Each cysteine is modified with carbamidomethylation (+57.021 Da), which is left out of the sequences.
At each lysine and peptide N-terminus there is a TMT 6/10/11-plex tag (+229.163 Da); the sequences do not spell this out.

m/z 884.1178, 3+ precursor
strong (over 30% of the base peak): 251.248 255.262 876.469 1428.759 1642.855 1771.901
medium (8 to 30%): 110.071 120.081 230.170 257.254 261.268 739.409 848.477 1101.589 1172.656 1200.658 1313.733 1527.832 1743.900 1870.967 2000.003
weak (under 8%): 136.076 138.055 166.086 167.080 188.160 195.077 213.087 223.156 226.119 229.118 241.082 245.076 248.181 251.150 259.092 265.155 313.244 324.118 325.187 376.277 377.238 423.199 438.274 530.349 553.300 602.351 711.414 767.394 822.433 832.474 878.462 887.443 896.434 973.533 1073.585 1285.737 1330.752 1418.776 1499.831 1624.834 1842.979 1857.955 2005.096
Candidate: FPQHHPQVIDVDEVEETGVVF
Posterior probability: 99%
Modifications: only the fixed ones | Theoretical neutral mass: 2649.3278 Da | Mass error: +1.4 ppm | Explained intensity: 72% | Cleavages seen: 15 of 20 | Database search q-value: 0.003 | From protein: Nidogen-1 (Nid1, P10493) | Organism: Mus musculus | Measured neutral mass: 2649.332 Da | Cleavage: one end was not made by the enzyme
Matched peaks:
110.071  immonium H
120.081  immonium F
166.086  y1
226.119  PQ internal
229.118  ID internal
230.170  intact tag
241.082  EE-H2O internal
245.076  DE internal
259.092  EE internal
265.155  y2
325.187  PQV internal
377.238  b1
438.274  PQVI internal
553.300  PQVID internal
602.351  b3
711.414  a4
739.409  b4
848.477  a5
876.469  b5
1073.585  a7
1101.589  b7
1172.656  a8
1200.658  b8
1285.737  a9
1313.733  b9
1428.759  b10
1499.831  a11
1527.832  b11
1624.834  b12-H2O
1642.855  b12
1743.900  a13
1771.901  b13
1842.979  a14
1870.967  b14
2000.003  b15

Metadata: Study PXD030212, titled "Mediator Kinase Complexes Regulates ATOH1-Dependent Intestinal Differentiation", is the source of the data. Sampled organism(s): Mus musculus. Sample details: material: small intestinal organoids. Proteolysis was carried out with trypsin. Instrument of acquisition: Orbitrap Exploris 480.